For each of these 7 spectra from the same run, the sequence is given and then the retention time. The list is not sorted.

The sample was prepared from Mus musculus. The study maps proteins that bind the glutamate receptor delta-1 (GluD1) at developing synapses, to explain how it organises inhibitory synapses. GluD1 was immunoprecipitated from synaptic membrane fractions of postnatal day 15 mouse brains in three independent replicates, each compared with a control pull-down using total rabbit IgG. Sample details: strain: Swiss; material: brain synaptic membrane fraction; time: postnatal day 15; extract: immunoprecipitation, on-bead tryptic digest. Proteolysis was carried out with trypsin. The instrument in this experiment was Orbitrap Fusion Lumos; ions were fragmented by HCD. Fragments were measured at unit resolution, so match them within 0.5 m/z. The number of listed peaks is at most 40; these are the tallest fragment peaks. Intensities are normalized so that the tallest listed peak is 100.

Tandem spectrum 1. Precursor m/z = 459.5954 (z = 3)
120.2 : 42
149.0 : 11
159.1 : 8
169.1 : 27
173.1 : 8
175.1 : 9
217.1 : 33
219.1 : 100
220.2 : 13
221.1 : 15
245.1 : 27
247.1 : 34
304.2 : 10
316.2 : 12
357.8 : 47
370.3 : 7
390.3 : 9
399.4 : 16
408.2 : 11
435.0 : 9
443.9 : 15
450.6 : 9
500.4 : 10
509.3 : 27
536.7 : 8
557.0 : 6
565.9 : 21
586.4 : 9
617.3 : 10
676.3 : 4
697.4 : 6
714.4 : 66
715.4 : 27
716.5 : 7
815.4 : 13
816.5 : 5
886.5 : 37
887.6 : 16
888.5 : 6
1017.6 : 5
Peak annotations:
ion	m/z
y3 +SRK	390.3
y5 +NL	617.3
y6 +P	714.4
y6^2	357.8
y7 +T	815.4
y7^2	408.2
y8 +A	886.5
y8^2	443.9
y9 +M	1017.6
y9^2	509.3
y10^2 +L	565.9
b2 +FV	247.1
y6-NH3	697.4
y7-H2O^2	399.4
y8-H2O^2	435.0
y9-H2O^2	500.4
y10-H2O^2	557.0
a2	219.1
imm. F	120.2
y6+i	715.4
y7+i	816.5
y8+i	887.6
Peptide: FVLMATPNLSRK
ID confidence: 99%
Lower-ranked matches: n/a
Retention time: 46.4 min

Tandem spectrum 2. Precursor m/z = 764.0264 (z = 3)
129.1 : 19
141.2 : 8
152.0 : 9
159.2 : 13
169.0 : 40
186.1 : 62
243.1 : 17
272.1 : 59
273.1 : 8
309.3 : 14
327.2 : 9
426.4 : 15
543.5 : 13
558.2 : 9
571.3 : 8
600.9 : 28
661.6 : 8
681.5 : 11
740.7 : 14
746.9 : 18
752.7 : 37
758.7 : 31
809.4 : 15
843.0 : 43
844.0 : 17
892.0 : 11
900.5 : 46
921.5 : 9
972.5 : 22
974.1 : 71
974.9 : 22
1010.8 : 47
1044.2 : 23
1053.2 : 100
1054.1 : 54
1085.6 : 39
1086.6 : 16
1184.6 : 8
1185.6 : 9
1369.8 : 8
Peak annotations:
ion	m/z
y5	681.5
y6 +Q	809.4
y7 +Y	972.5
y8 +L	1085.6
y9 +V	1184.6
y11 +NA	1369.8
y14^2 +GEE	843.0
y15^2 +D	900.5
y15^3	600.9
y16^2 +F	974.1
y18^2 +GT	1053.2
b2 +GQ	186.1
b3 +G	243.1
b9	921.5
y1-H2O	129.1
y18-H2O^2	1044.2
b2-NH3	169.0
y8^2 or y13^3	543.5
y8+i	1086.6
Peptide: GQGTFDGEENAVLYQNYKEK
ID confidence: 99%
Lower-ranked matches: n/a
Retention time: 44.0 min

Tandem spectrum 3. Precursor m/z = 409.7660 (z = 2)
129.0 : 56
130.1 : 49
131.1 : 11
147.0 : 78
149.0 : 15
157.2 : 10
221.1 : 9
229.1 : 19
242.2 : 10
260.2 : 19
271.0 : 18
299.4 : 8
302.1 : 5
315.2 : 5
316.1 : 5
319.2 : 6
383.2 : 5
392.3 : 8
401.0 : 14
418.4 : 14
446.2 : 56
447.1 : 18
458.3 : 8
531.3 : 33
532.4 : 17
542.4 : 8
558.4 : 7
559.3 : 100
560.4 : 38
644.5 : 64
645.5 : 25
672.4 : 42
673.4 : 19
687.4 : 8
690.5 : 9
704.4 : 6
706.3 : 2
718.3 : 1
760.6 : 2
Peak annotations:
ion	m/z
y1 +K	147.0
y2 +L	260.2
b4	446.2
b5 +L	559.3
b6 +L	672.4
y2-H2O	242.2
a1 or y1-H2O	129.0
p-H2O^2	401.0
b4+i	447.1
b5+i	560.4
b6+i	673.4
Peptide: RAAFLLK
ID confidence: 98%
Lower-ranked matches: n/a
Retention time: 25.8 min

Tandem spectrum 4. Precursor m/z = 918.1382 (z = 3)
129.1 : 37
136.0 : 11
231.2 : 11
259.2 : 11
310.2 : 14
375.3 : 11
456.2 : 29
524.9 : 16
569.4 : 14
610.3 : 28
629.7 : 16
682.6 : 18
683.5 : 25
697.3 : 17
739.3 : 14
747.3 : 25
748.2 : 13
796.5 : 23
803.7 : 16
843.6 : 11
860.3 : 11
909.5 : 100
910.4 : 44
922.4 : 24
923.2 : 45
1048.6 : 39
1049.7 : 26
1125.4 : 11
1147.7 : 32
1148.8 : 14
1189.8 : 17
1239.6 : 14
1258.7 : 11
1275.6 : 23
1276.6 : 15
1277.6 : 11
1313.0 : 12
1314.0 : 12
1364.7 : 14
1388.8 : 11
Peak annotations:
ion	m/z
y2 +YK	310.2
y4 +WN	610.3
y5 +H	747.3
y6 +I	860.3
y8 +TS	1048.6
y8^2	524.9
y9 +V	1147.7
y10 +Q	1275.6
y11 +I	1388.8
y15^2	922.4
y18^2 +EYI	1125.4
y19^2 +E	1189.8
y20^2 +V	1239.6
y21^2 +F	1313.0
b3 +KFV	375.3
b6 +EEY	796.5
b7 +I	909.5
b11	1364.7
b12^2 +I	739.3
b13^2 +Q	803.7
y1-H2O	129.1
y10-NH3	1258.7
b2-NH3	259.2
imm. Y	136.0
y5+i	748.2
b7+i	910.4
y8+i	1049.7
y9+i	1148.8
y10+i	1276.6
Peptide: KFVEEYIPTQEIQVTSIHWNYK
ID confidence: 99%
Lower-ranked matches: n/a
Retention time: 70.2 min

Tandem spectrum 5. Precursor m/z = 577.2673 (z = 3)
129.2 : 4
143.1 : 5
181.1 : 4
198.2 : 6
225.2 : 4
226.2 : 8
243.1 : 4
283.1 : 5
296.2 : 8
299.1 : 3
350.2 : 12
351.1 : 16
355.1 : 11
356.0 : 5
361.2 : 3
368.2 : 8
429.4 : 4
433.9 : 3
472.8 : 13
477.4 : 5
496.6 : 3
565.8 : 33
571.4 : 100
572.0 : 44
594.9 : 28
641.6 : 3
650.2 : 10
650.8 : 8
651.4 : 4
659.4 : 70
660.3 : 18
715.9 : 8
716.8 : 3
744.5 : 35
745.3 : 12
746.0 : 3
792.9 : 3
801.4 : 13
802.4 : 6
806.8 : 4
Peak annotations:
ion	m/z
y4^2	296.2
y7^2 +SHE	472.8
y9^2 +DE	594.9
y10^2 +E	659.4
y11^2 +I	715.9
y12^2 +G	744.5
y13^2 +N	801.4
b2 +QN	243.1
y10-H2O^2	650.2
b2-H2O	225.2
b2-NH3	226.2
b3-NH3	283.1
p-H2O^3	571.4
Peptide: QNGIEDESHEYRPR
ID confidence: 99%
Lower-ranked matches: n/a
Retention time: 19.7 min

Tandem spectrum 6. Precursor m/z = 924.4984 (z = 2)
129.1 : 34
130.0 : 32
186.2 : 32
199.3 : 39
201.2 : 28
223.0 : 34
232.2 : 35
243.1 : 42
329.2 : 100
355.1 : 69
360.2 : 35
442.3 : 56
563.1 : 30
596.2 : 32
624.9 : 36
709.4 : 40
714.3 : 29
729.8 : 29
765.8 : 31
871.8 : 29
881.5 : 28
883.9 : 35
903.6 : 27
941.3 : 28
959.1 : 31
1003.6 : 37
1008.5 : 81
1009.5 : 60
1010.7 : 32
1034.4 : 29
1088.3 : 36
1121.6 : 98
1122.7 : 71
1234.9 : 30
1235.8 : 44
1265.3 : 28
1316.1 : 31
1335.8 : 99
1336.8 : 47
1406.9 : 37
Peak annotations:
ion	m/z
y2 +GR	232.2
y4 +GA	360.2
y9	1008.5
y10 +L	1121.6
y12 +TL	1335.8
y13 +A	1406.9
b2 +SL	201.2
b3 +Q	329.2
b4 +I	442.3
b7-H2O	709.4
y9+i	1009.5
y10+i	1122.7
y12+i	1336.8
Peptide: SLQIATLLQDYLEGAGR
ID confidence: 99%
Lower-ranked matches: n/a
Retention time: 110.4 min

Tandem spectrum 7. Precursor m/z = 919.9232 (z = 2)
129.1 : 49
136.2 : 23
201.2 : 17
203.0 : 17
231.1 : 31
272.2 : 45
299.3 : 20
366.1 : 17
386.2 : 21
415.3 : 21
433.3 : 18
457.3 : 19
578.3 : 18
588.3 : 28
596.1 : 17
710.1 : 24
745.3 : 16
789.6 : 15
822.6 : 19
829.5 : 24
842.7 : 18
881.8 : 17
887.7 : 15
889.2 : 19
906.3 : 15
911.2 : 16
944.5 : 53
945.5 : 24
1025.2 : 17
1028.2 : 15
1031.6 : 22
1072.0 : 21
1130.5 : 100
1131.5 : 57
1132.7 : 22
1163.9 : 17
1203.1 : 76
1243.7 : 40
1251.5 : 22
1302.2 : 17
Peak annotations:
ion	m/z
y2 +PR	272.2
y3 +N	386.2
y4 +A	457.3
y5 +M	588.3
y7 +QL	829.5
y7^2	415.3
y8 +D	944.5
y9 +W	1130.5
y10 +I	1243.7
b2 +TE	231.1
b4 +SD	433.3
b5 +Y	596.1
b10	1251.5
b5-H2O	578.3
a2	203.0
p-H2O^2	911.2
imm. Y	136.2
y8+i	945.5
y9+i	1131.5
Peptide: TESDYIWDQLMANPR
ID confidence: 99%
Lower-ranked matches: n/a
Retention time: 85.2 min